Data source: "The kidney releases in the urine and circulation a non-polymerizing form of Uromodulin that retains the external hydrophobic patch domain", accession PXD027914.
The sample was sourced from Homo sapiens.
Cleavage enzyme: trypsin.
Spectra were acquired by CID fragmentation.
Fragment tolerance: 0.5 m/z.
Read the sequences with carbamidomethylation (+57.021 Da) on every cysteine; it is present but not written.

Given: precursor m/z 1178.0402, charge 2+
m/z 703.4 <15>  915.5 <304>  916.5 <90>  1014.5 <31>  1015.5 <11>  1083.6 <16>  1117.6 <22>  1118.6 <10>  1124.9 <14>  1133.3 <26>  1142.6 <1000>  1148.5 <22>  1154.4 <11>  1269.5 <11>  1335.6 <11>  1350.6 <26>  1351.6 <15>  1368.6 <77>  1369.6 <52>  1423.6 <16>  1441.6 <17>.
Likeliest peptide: GLTFQQNASSM[Oxidation]CVPDQDTAIR (prob. 0.60)
Precursor neutral mass: 2354.066 Da
Peak labels: y6 703.4; y8 915.5; y8 M+1 916.5; y9 1014.5; y9 M+1 1015.5